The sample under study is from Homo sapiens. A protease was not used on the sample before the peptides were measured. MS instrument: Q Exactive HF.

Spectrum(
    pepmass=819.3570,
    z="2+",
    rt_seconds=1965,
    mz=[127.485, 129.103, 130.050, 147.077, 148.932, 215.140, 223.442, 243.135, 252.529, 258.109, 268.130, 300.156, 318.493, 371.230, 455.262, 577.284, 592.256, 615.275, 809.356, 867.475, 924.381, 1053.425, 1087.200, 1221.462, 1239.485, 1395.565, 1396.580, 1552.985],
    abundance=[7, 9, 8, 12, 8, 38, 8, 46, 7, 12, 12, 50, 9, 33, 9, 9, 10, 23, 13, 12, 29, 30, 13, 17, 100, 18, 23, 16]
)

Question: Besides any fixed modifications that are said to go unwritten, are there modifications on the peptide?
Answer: No modification to report.

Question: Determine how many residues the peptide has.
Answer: It contains 16 residues.

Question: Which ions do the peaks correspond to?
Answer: [(130.050, "y1-NH3"), (147.077, "y1"), (215.140, "a2"), (243.135, "b2"), (258.109, "y2-NH3"), (300.156, "b3"), (615.275, "y6"), (809.356, "y8"), (924.381, "y9"), (1053.425, "y10"), (1239.485, "y12")]

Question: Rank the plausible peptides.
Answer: IEGVDAEDGHGPGEQQ (confidence 99%)